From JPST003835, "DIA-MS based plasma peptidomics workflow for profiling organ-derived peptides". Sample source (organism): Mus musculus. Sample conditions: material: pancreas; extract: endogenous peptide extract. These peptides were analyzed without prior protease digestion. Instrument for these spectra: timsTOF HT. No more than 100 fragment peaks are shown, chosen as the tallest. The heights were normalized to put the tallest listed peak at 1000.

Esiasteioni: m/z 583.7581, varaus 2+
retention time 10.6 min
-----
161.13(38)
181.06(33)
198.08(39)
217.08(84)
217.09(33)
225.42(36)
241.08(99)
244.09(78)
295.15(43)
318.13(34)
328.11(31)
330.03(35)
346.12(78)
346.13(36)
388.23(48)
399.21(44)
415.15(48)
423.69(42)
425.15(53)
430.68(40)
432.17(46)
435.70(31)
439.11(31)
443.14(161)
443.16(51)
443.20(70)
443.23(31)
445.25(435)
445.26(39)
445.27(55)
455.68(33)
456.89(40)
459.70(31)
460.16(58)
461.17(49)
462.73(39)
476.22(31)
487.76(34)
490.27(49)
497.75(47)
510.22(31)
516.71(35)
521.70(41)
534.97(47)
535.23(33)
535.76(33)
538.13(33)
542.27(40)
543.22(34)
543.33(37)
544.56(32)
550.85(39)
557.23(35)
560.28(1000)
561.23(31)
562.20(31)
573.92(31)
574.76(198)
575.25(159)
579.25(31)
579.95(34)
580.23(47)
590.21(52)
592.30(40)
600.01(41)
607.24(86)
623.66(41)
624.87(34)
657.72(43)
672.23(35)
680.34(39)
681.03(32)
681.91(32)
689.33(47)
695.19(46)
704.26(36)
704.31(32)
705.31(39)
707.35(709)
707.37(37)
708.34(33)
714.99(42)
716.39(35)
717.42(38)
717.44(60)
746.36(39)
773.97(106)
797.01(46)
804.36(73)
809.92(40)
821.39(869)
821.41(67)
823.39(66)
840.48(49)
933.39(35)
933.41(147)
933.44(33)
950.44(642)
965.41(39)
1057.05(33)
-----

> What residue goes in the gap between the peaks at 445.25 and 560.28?
Peak-to-peak difference 115.03; matches aspartate (D), residue mass 115.03.

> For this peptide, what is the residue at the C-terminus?
V, valine.

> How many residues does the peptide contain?
The peptide is 10 residues long.

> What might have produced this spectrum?
1. SEENFDGNRV, probability 99%

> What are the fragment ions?
217.08 -> b2 | 244.09 -> int(EN) | 318.13 -> a3 | 328.11 -> b3-H2O | 346.12 -> b3 | 388.23 -> y3 | 432.17 -> a4 | 443.14 -> b4-NH3 | 443.20 -> int(DGNR) | 445.25 -> y4 | 460.16 -> b4 | 516.71 -> b9-NH3++ | 542.27 -> y5-H2O | 560.28 -> y5 | 574.76 -> p-H2O++ | 575.25 -> p-NH3++ | 590.21 -> b5-NH3 | 607.24 -> b5 | 689.33 -> y6-H2O | 704.26 -> b6-H2O | 707.35 -> y6 | 804.36 -> y7-NH3 | 821.39 -> y7 | 933.41 -> y8-NH3 | 950.44 -> y8

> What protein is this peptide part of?
Carboxypeptidase B (Cpb1, B2RS76), residues 16 to 25.